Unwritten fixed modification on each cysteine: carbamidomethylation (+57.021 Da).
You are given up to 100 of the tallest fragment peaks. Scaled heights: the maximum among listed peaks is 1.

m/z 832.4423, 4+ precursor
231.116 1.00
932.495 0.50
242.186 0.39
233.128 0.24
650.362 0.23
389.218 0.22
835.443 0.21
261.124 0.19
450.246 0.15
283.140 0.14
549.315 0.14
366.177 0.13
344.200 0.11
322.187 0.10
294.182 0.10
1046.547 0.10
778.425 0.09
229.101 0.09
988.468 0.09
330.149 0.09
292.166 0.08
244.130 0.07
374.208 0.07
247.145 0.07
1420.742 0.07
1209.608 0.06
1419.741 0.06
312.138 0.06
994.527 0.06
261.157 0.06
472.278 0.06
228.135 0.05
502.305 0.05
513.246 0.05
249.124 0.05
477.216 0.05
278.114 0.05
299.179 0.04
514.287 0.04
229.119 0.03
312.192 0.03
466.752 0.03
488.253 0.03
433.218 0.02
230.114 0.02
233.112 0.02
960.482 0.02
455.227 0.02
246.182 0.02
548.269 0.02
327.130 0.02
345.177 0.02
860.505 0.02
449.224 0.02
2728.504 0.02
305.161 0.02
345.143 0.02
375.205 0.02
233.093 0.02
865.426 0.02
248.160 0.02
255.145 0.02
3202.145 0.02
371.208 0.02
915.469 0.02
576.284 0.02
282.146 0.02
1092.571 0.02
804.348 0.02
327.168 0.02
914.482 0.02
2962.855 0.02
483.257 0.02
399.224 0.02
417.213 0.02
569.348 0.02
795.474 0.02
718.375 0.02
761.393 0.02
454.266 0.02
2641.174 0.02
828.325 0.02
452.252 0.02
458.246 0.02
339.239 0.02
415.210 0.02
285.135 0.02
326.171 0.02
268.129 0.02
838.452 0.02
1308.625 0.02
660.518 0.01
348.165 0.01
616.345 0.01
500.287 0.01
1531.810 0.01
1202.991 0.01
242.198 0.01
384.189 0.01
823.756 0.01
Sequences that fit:
* VMIKPYKPMTFVQTDKPIYNPGQTVQFR	99%
Modifications: none
Monoisotopic mass: 3325.7355 Da
Explained intensity: 81%
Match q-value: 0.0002
Stretches of unproven order: V1-M2, K4-P5, Y6-K7, P8-K16, P17-I18, F27-R28
Ion assignments: b4-NH3(2+) (228.135) | int PM (229.101) | int QT (230.114) | b2 (231.116) | int MT (233.093) | int PY-CO (233.128) | int IK (242.186) | int DK (244.130) | int FV (247.145) | int TF (249.124) | int PY (261.124) | int YN (278.114) | int PGQ (283.140) | int YK (292.166) | y2-NH3 (305.161) | int PMT-H2O (312.138) | y2 (322.187) | int QTD-H2O (327.130) | int TDK-H2O (327.168) | int PMT (330.149) | int IKP (339.239) | b3 (344.200) | int QTD (345.143) | int TDK (345.177) | int PIY (374.208) | int FVQ (375.205) | int PGQT (384.189) | int KPY (389.218) | y3-NH3 (433.218) | y3 (450.246) | int DKPI (454.266) | int KPMT (458.246) | y8(2+) (466.752) | int PMTF (477.216) | int PGQTV (483.257) | int PIYN (488.253) | int IKPY (502.305) | y4 (549.315) | b5 (569.348) | int PMTFV (576.284) | y5 (650.362) | y6-NH3 (761.393) | y6 (778.425) | y7 (835.443) | b7 (860.505) | y8-H2O (914.482) | y8-NH3 (915.469) | y8 (932.495) | b17-NH3(2+) (994.527) | y9 (1046.547) | y10 (1209.608) | y12 (1419.741) | y12 13C (1420.742)

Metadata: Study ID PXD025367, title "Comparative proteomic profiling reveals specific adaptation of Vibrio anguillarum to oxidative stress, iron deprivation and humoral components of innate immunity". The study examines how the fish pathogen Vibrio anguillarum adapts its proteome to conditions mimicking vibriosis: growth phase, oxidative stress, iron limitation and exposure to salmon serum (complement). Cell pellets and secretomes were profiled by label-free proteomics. The sample: organism: Vibrio anguillarum. Cleavage enzyme: trypsin. Fragmentation by HCD; spectra measured on Q Exactive.